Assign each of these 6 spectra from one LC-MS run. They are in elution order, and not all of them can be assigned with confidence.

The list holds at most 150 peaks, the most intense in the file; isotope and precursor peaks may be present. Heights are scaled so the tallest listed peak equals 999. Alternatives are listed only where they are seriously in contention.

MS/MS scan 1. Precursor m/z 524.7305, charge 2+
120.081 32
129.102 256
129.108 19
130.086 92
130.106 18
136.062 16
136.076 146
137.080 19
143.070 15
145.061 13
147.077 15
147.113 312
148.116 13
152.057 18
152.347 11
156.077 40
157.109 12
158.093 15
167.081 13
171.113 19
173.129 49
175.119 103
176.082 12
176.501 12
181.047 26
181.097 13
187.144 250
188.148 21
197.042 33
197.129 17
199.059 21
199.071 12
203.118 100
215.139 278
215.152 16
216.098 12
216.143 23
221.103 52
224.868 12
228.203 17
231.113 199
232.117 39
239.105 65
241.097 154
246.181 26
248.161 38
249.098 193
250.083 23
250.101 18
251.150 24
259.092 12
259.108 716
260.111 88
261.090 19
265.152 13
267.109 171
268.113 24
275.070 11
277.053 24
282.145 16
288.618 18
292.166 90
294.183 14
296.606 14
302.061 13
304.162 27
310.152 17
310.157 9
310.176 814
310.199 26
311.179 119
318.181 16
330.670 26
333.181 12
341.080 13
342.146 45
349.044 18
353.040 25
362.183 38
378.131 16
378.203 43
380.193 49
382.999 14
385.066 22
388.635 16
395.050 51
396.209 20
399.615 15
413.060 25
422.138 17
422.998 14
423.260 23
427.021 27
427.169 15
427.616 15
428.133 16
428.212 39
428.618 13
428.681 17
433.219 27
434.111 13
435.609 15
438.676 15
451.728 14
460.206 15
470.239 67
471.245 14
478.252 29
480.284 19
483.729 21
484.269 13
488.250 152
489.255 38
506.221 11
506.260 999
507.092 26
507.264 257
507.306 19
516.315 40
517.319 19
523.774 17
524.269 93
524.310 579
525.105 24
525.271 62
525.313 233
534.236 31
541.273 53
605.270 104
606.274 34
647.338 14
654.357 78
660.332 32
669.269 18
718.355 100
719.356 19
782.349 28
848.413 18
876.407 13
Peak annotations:
mz,ion
175.12,y1 +R
304.16,y2 +E
669.27,y5 +AM[Oxidation]M[Oxidation]
782.35,y6 +L
460.21,y7²⁺ +H
267.11,b2 +EH
380.19,b3 +L
157.11,y1-H2O
158.09,y1-NH3
534.24,y4-CH4SO
605.27,y5-CH4SO
718.36,y6-CH4SO
428.21,y7-CH4SO²⁺
249.10,b2-H2O
362.18,b3-H2O
433.22,b4-H2O
250.10,b2-H2O 13C
268.11,b2 13C
606.27,y5-CH4SO 13C
719.36,y6-CH4SO 13C
Peptide: EHLAM[Oxidation]M[Oxidation]ER
Probability: 90%
Precursor mass error: -1.2 ppm
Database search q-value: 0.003
Residues the ladder does not order: A4-M6

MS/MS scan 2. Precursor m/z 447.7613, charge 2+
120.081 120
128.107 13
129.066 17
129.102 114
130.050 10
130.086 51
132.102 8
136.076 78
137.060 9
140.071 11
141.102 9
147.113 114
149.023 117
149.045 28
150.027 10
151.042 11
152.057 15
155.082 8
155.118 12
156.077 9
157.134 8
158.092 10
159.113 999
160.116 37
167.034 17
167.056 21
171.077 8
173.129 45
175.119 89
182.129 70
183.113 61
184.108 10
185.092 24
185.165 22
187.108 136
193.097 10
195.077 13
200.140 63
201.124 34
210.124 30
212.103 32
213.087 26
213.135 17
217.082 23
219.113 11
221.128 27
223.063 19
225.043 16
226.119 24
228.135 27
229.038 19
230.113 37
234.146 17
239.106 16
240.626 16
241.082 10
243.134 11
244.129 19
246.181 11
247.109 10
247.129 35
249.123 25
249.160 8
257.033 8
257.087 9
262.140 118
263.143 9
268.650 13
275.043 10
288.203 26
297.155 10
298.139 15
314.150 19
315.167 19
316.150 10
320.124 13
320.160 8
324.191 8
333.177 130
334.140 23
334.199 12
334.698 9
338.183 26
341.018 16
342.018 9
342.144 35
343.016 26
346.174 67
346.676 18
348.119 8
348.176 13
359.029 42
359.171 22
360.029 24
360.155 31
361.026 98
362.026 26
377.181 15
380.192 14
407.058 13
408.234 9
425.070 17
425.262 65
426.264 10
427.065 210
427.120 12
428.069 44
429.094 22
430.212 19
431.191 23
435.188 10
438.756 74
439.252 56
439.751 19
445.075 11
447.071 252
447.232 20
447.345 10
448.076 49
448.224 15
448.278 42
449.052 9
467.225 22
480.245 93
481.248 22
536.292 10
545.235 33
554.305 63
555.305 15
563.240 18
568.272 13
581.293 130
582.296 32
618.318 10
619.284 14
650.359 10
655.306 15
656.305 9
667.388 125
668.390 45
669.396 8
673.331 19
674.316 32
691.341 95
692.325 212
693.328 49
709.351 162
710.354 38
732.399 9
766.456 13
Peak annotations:
mz,ion
175.12,y1 +R
288.20,y2 +I
425.26,y3 +H
554.31,y4 +E
667.39,y5 +L
334.20,y5²⁺
766.46,y6 +V
228.14,b2 +QV
158.09,y1-NH3
408.23,y3-NH3
536.29,y4-H2O
268.65,y4-H2O²⁺
650.36,y5-NH3
210.12,b2-H2O
324.19,b3-NH3
200.14,a2
438.76,precursor-H2O²⁺
439.25,precursor-NH3²⁺
334.70,y5²⁺ 13C
426.26,y3 13C
439.75,precursor-NH3²⁺ 13C
555.31,y4 13C
668.39,y5 13C
669.40,y5 13C2
Peptide: QVLEHIR
Probability: 90%
Precursor mass error: -0.3 ppm
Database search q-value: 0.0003
Source protein: Ribosomal protein S6 kinase alpha-5 (RPS6KA5, O75582)
Organism: Homo sapiens
Residues the ladder does not order: none

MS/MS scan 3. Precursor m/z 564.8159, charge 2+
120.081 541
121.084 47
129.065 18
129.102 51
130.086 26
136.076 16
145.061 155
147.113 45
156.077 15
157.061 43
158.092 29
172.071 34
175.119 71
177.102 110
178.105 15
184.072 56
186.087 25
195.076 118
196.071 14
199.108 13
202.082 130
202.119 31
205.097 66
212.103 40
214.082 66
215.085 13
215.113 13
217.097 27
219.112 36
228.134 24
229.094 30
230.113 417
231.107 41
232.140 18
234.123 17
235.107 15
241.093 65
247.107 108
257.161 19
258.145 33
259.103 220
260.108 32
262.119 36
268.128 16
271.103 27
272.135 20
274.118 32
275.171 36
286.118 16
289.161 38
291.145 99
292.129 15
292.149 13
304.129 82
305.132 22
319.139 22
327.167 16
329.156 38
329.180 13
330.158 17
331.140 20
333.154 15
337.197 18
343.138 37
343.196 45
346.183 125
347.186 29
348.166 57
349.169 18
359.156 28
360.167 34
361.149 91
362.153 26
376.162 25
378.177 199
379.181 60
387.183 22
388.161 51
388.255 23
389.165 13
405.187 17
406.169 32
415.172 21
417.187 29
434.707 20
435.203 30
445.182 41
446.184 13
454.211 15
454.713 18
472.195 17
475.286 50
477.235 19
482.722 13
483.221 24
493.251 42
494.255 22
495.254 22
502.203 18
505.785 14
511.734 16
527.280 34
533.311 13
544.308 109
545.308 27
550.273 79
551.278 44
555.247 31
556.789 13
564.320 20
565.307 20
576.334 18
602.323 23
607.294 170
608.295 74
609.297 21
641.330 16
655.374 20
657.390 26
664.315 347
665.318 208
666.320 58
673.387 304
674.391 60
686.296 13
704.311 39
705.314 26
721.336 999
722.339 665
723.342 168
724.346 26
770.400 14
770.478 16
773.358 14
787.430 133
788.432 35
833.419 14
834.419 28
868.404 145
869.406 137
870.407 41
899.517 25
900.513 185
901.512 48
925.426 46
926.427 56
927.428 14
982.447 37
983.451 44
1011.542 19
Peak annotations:
mz,ion
147.11,y1 +K
544.31,y5
657.39,y6 +I
770.48,y7 +I
899.52,y8 +E
230.11,b2 +TQ
359.16,b3 +E
129.10,y1-H2O
130.09,y1-NH3
329.18,y3-NH3
527.28,y5-NH3
212.10,b2-H2O
202.12,a2
545.31,y5 13C
Peptide: TQEIIPTQAK
Probability: 75%
Runners-up: TQEIIPTAQK [10%]
Probable second peptide in the scan: TQLNPTSLQK (2+, m/z 565.31): y2 275.17, b3 343.20, y3 388.26, y4 475.29, y5 576.33, y6 673.39, y7 787.43, y8 900.51

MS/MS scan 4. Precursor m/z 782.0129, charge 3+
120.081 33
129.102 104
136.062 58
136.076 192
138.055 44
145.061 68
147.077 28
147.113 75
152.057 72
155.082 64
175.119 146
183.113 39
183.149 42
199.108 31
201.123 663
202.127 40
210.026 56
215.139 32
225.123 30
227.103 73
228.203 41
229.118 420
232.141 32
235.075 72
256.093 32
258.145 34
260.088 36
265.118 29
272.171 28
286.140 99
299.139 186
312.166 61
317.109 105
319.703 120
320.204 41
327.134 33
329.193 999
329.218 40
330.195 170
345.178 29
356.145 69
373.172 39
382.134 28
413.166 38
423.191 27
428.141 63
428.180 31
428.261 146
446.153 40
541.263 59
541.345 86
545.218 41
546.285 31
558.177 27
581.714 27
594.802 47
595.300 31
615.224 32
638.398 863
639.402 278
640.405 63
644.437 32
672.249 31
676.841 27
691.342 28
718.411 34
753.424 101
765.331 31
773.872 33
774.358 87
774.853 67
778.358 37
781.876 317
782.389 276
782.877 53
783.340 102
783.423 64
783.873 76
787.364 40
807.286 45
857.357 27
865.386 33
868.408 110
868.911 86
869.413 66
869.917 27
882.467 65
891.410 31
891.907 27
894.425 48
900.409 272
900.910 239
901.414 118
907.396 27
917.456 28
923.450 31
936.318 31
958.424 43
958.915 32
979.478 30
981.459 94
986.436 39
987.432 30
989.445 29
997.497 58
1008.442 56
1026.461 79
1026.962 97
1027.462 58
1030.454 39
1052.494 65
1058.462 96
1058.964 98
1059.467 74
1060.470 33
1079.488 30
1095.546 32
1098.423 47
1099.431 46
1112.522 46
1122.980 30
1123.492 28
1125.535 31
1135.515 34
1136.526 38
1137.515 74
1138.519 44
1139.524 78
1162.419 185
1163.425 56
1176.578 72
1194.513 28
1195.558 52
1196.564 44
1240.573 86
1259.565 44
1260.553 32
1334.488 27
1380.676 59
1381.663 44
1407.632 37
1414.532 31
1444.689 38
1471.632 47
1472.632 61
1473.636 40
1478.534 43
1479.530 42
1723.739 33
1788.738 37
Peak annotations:
mz,ion
175.12,y1 +R
232.14,y2 +G
329.19,y3 +P
428.26,y4 +V
541.35,y5 +L
638.40,y6 +P
319.70,y6²⁺
753.42,y7 +D
882.47,y8 +E
997.50,y9 +D
1112.52,y10 +D
1259.57,y11 +M[Oxidation]
787.36,y14²⁺ +EGK
900.41,y16²⁺ +PE
986.44,y18²⁺ +GD
1058.46,y20²⁺ +GS
1122.98,y21²⁺ +E
229.12,b2 +VE
286.14,b3 +G
373.17,b4 +S
545.22,b6 +GD
312.17,y3-NH3
979.48,y9-H2O
1195.56,y11-CH4SO
1380.68,y13-CH4SO
778.36,y14-H2O²⁺
868.41,y16-CH4SO²⁺
891.41,y16-H2O²⁺
1026.46,y20-CH4SO²⁺
201.12,a2
258.15,a3
345.18,a4
145.06,internal-GS
155.08,internal-PG
199.11,internal-PE-CO
227.10,internal-PE
260.09,internal-SGD
317.11,internal-GSGD
356.15,internal-PEE
413.17,internal-PEEG
541.26,internal-PEEGK
202.13,a2 13C
320.20,y6²⁺ 13C
330.20,y3 13C
639.40,y6 13C
640.41,y6 13C2
868.91,y16-CH4SO²⁺ 13C
869.41,y16-CH4SO²⁺ 13C2
869.92,y16-CH4SO²⁺ 13C3
891.91,y16-H2O²⁺ 13C
900.91,y16²⁺ 13C
901.41,y16²⁺ 13C2
1026.96,y20-CH4SO²⁺ 13C
1027.46,y20-CH4SO²⁺ 13C2
1058.96,y20²⁺ 13C
1059.47,y20²⁺ 13C2
1196.56,y11-CH4SO 13C
Peptide: VEGSGDPEEGKM[Oxidation]DDEDPLVPGR
Probability: 99%
Precursor mass error: -0.2 ppm
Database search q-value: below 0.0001
Source protein: Non-receptor tyrosine-protein kinase TYK2 (TYK2, P29597)
Organism: Homo sapiens
Residues the ladder does not order: G5-D6, P7-E8, E9-K11

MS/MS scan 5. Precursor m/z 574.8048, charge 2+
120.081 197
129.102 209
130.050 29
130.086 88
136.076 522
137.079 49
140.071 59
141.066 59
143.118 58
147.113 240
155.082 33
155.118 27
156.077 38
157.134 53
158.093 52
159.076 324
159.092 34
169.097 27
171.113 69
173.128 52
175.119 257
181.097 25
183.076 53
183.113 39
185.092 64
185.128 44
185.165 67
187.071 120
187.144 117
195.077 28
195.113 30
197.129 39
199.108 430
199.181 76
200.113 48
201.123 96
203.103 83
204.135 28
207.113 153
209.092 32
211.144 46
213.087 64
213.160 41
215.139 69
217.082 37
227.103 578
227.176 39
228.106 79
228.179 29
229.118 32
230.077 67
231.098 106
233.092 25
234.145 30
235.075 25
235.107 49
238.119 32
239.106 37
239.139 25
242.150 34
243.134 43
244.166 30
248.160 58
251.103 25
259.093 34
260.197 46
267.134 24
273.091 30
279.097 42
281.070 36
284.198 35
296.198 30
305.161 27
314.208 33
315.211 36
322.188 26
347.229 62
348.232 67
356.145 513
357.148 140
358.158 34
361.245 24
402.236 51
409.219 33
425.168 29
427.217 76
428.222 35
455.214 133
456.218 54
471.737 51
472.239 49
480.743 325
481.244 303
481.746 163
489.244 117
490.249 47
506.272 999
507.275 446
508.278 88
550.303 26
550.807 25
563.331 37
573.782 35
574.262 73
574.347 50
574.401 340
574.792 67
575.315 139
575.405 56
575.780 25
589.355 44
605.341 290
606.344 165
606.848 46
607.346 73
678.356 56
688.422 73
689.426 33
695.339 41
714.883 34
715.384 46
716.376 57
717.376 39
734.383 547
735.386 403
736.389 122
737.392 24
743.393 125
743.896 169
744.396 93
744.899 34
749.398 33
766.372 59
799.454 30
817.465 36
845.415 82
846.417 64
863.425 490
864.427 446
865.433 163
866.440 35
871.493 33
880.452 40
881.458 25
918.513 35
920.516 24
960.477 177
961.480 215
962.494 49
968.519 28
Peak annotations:
mz,ion
147.11,y1 +K
248.16,y2 +T
361.25,y3 +L
589.36,y5 +DL
688.42,y6 +V
817.47,y7 +E
918.51,y8 +T
231.10,b2 +ET
129.10,y1-H2O
130.09,y1-NH3
799.45,y7-H2O
213.09,b2-H2O
203.10,a2
689.43,y6 13C
Peptide: ETTEVDLLTK
Probability: 90%
Precursor mass error: -1.9 ppm
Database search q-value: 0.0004
Source protein: ATP-binding cassette sub-family F member 2 (ABCF2, Q9UG63)
Organism: Homo sapiens
Residues the ladder does not order: E1-T2, D6-L7
Probable second peptide in the scan: DAPEEVPSFR (2+, m/z 573.78): y1 175.12, b2 187.07, y2 322.19, y3 409.22, y4 506.27, y5 605.34, y6 734.38, y7 863.43, y8 960.48

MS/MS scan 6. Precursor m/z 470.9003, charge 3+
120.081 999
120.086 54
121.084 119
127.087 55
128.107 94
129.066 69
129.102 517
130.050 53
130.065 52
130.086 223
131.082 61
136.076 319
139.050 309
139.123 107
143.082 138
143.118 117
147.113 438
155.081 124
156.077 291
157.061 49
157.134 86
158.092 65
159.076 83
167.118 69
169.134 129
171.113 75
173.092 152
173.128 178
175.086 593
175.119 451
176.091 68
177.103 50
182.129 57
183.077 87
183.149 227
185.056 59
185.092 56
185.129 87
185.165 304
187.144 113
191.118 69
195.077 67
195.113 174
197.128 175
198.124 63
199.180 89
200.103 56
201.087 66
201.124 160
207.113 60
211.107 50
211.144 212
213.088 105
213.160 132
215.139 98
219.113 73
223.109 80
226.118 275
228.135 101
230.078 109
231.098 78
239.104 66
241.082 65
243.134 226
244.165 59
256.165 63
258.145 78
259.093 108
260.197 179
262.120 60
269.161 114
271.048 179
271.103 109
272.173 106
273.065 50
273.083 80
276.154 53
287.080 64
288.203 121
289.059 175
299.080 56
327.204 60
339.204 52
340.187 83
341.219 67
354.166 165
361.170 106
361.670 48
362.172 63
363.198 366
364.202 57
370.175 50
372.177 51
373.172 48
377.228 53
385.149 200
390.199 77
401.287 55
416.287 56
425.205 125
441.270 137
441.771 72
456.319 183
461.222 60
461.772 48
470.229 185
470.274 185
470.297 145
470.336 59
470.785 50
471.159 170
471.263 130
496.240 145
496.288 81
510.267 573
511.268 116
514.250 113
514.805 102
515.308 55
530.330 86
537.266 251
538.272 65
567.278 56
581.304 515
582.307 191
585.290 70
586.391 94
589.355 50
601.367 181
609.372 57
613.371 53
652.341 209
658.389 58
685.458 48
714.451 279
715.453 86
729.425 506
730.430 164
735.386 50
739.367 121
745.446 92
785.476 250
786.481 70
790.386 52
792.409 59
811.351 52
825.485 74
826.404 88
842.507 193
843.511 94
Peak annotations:
mz,ion
175.12,y1 +R
363.20,y3 +ST
510.27,y4 +F
581.30,y5 +A
652.34,y6 +A
739.37,y7 +S
826.40,y8 +S
259.09,b2 +EE
372.18,b3 +L
514.25,b5 +AA
585.29,b6 +A
158.09,y1-NH3
241.08,b2-H2O
354.17,b3-H2O
425.21,b4-H2O
496.24,b5-H2O
567.28,b6-H2O
231.10,a2
256.17,internal-LAA
327.20,internal-LAAA
120.08,immonium F
121.08,immonium F 13C
364.20,y3 13C
511.27,y4 13C
582.31,y5 13C
Peptide: EELAAASSAAFSTR
Probability: 99%
Precursor mass error: +0.3 ppm
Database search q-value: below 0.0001
Source protein: Serine/threonine-protein kinase N1 (PKN1, Q16512)
Organism: Homo sapiens
Residues the ladder does not order: S12-T13

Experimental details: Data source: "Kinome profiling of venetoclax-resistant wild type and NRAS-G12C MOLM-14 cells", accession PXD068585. The sample under study is from Homo sapiens. The study asks how acute myeloid leukemia cells become resistant to venetoclax and gilteritinib, with RAS pathway stimulation as the suspected cause. Kinome profiling by multiplexed kinase inhibitor bead enrichment compared MOLM-14 cells with wild type or G12C-mutant NRAS, either treatment-naive or venetoclax resistant. Sample conditions: strain: MOLM-14; material: cells; genotype: NRAS G12C; extract: multiplexed kinase inhibitor bead enrichment. The proteins underwent trypsin digestion. These are HCD spectra acquired on Q Exactive HF.